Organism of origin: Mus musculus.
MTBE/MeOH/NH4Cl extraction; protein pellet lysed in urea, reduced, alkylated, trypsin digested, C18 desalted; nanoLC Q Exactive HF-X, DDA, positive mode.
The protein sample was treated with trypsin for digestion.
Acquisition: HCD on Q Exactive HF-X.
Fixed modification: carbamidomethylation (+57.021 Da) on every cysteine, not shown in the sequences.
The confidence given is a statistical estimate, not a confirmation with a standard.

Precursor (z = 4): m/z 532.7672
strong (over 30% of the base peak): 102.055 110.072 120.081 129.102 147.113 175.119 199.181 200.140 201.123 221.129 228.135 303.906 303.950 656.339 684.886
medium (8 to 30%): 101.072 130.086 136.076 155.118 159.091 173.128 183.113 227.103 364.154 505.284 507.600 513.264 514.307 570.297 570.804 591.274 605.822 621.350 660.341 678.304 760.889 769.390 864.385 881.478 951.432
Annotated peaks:
- 147.11: y1
- 621.35: y5
- 570.30: y9++
- 605.82: y10++
- 656.34: y11++
- 769.39: y13++
- 513.26: y13+++
- 228.14: b2
- 591.27: b5
- 129.10: y1-H2O
- 130.09: y1-NH3
- 760.89: y13-NH3++
- 200.14: a2
- 173.13: internal LS-CO
- 183.11: internal LS-H2O
- 201.12: internal LS
- 227.10: internal PE
- 364.15: internal TFD
- 101.07: immonium Q
- 102.06: immonium E
- 110.07: immonium H
- 120.08: immonium F
- 136.08: immonium Y
Interpretation: NLTFDPETANQYLHLSHK - 0.90
Mods: none; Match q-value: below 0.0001; Protein: E3 ubiquitin-protein ligase TRIM65 (Trim65, Q8BFW4); Species: Mus musculus; Precursor neutral mass: 2127.040 Da; Order not fixed by the main ion series: N1-L2, T3-D5, P6-E7, N10-L13, H14-H17